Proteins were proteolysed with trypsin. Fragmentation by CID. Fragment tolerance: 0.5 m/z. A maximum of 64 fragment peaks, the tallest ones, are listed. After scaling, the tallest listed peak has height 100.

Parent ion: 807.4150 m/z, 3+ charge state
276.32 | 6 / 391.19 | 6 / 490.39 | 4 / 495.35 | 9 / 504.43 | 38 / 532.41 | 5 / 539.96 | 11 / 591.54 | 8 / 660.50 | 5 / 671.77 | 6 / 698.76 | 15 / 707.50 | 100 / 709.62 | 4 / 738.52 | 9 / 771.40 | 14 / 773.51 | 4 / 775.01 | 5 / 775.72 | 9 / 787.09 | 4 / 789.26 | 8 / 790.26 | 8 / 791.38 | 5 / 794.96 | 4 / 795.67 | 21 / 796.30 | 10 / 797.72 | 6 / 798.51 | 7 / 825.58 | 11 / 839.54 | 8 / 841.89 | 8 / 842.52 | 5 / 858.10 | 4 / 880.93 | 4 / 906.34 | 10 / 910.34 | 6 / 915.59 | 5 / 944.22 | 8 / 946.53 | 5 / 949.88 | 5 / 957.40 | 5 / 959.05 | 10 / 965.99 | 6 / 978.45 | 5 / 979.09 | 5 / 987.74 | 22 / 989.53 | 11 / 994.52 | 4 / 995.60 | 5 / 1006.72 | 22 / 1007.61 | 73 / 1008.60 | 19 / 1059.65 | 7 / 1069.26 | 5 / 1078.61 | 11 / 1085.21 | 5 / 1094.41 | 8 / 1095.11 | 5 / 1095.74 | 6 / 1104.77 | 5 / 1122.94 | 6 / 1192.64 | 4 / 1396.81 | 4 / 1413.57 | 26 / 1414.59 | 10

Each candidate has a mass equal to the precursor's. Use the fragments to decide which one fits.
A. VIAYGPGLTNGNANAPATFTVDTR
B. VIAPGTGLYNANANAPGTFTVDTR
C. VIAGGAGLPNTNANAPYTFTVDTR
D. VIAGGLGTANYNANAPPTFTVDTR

A, which is VIAYGPGLTNGNANAPATFTVDTR. How many b and y ions does each candidate match? 20 for A, 11 for B, 9 for C and 8 for D.

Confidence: 99%
Ion assignments: 276.32 y2+; 391.19 y3+; 490.39 y4+; 504.43 b5+; 539.96 y10++; 591.54 y5+; 698.76 b15-H2O++; 707.50 b15++; 738.52 y6+; 771.40 b8+; 775.01 y15++; 825.58 y16++; 839.54 y7+; 841.89 b18++; 915.59 b19++; 959.05 y19++; 965.99 b20++; 987.74 y20++; 989.53 y9-H2O+; 1006.72 b21-H2O++; 1007.61 y9+; 1008.60 y9+ M+1; 1069.26 y21++; 1078.61 y10+; 1104.77 y22++; 1192.64 y11+; 1396.81 b15-NH3+; 1413.57 b15+; 1414.59 b15+ M+1